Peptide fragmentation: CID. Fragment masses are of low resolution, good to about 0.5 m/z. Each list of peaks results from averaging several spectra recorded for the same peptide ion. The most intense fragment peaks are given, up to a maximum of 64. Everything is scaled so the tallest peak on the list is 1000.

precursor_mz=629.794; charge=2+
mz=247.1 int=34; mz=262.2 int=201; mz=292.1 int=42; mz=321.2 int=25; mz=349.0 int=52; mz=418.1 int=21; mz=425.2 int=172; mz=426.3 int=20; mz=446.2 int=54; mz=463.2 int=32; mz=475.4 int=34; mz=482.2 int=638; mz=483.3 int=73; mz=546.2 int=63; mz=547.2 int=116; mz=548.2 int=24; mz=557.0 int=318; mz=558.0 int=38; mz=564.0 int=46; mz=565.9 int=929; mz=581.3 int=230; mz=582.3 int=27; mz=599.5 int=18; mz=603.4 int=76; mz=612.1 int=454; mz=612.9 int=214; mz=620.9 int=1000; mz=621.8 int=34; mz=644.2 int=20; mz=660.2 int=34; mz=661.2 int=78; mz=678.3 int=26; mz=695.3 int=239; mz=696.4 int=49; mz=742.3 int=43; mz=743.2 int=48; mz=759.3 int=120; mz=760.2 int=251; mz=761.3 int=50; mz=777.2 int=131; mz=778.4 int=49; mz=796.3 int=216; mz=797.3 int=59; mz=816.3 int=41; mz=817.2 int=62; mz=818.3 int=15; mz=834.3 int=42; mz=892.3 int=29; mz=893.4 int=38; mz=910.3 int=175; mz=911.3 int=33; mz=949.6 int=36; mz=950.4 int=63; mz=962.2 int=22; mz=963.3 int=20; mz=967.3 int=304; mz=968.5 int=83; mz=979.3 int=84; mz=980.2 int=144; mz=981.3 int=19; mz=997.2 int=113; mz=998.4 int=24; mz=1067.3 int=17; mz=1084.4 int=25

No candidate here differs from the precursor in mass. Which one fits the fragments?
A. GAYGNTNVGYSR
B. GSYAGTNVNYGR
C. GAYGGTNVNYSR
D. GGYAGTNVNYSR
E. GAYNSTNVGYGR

Option A.

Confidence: almost certain
Explained peaks:
262.2  y2+
292.1  b3+
321.2  a4+
349.0  b4+
425.2  y3+
426.3  y3+ isotope
446.2  b5-NH3+
463.2  b5+
482.2  y4+
483.3  y4+ isotope
546.2  b6-H2O+
547.2  b6-NH3+
548.2  b6-NH3+ isotope
565.9  y10++
581.3  y5+
582.3  y5+ isotope
620.9  parent-H2O++
660.2  b7-H2O+
661.2  b7-NH3+
695.3  y6+
696.4  y6+ isotope
759.3  b8-H2O+
760.2  b8-NH3+
761.3  b8-NH3+ isotope
777.2  b8+
796.3  y7+
797.3  y7+ isotope
816.3  b9-H2O+
817.2  b9-NH3+
818.3  b9-NH3+ isotope
834.3  b9+
892.3  y8-H2O+
893.4  y8-NH3+
910.3  y8+
911.3  y8+ isotope
950.4  y9-NH3+
967.3  y9+
979.3  b10-H2O+
980.2  b10-NH3+
981.3  b10-NH3+ isotope
997.2  b10+
1067.3  b11-NH3+
1084.4  b11+